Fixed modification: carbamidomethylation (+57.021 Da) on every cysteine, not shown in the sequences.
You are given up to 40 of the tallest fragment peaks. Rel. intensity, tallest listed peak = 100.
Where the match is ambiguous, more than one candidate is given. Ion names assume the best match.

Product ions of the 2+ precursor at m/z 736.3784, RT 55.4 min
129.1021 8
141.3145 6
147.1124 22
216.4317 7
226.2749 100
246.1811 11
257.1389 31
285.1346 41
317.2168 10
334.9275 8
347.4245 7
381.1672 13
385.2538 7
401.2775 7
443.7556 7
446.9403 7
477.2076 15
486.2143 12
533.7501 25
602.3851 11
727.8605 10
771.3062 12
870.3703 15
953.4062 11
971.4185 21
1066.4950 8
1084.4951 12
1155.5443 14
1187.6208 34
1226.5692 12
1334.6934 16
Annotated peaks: 285.1346 = b2, 1187.6208 = y12, 257.1389 = a2, 533.7501 = b10-H2O(2+), 147.1124 = y1, 971.4185 = b9, 1334.6934 = y13, 870.3703 = b8, 477.2076 = b9-H2O(2+), 1155.5443 = b11, 381.1672 = b3-H2O, 486.2143 = b9(2+), 771.3062 = b7, 1084.4951 = b10, 1226.5692 = b12, 953.4062 = b9-H2O, 602.3851 = y6, 246.1811 = y2, 317.2168 = y3, 727.8605 = prec-NH3(2+), 129.1021 = y1-H2O, 1066.4950 = b10-H2O
Possible peptides:
#1 HFNAGEDVTLAAVK [99%]
Modifications: none | Molecular formula: C65H102N18O21 | Theoretical neutral mass: 1470.7467 Da | Share of listed intensity explained: 70% | Organism: Chlamydomonas reinhardtii | Residues whose order the peaks leave open: N3-D7

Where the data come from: Species in the dataset: Synechocystis sp. PCC 6803 and Chlamydomonas reinhardtii. Conditions of this sample: extract: co-immunoprecipitation eluate, in-gel trypsin digest. Protein cleavage by trypsin. For these spectra the fragmentation method was HCD.